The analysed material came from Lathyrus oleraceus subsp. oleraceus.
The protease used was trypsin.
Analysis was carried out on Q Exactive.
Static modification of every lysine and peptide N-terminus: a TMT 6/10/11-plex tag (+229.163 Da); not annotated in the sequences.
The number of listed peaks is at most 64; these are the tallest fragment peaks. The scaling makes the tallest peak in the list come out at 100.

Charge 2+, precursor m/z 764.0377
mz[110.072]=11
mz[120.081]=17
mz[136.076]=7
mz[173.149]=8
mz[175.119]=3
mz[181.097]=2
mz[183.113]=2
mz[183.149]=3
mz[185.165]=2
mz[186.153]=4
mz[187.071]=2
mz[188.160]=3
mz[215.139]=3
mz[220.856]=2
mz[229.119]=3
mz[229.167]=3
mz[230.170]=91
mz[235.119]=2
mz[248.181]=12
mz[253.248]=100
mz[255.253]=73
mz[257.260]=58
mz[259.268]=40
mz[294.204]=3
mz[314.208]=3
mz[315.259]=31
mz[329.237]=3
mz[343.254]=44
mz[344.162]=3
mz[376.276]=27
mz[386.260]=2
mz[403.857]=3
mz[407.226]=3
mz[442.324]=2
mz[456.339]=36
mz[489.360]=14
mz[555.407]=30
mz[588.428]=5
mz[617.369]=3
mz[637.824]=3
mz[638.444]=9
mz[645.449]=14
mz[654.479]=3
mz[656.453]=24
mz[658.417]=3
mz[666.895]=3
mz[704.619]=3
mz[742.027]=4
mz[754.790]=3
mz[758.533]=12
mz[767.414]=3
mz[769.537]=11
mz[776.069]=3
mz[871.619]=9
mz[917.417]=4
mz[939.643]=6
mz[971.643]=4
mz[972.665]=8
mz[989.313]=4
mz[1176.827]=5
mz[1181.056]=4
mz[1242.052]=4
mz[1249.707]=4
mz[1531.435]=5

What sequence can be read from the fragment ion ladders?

Neutral precursor mass: 1526.061 Da, from m/z 764.0377 at charge 2+.

y fragments, read from the C-terminus, starting with one water and one proton (19.018):
y1 376.276: +357.258 = K(+229.16)
y2 489.360: +113.084 = L/I
y3 588.428: +99.068 = V
y4 645.449: +57.021 = G
y5 758.533: +113.084 = L/I
y6 871.619: +113.086 = L/I
y7 972.665: +101.046 = T
Gap between the last y ion and the whole peptide (MH+): 554.40 = unidentified residues

The b-ion series, read from the N-terminus, with a start of 1.007 (one proton):
b1 343.254: +342.247 = L/I with the terminal +229.16
b2 456.339: +113.085 = L/I
b3 555.407: +99.068 = V
b4 656.453: +101.046 = T
b5 769.537: +113.084 = L/I
b7 939.643: +170.106 = possibly A + V, or G + L/I (order not shown)
MH+ less water exceeds the last b ion by 569.41, corresponding to unidentified residues

The sequence assigned to this spectrum is ILVTLLGVLK, and its computed mass is 1526.058 Da. Telling L from I takes more than these masses.

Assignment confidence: secure
Annotation: 376.276 -> y(1), 489.360 -> y(2), 588.428 -> y(3), 645.449 -> y(4), 758.533 -> y(5), 871.619 -> y(6), 972.665 -> y(7), 343.254 -> b(1), 456.339 -> b(2), 555.407 -> b(3), 656.453 -> b(4), 769.537 -> b(5), 939.643 -> b(7), 638.444 -> b(4)-H2O, 315.259 -> a(1), 314.208 -> int LVT, 230.170 -> whole tag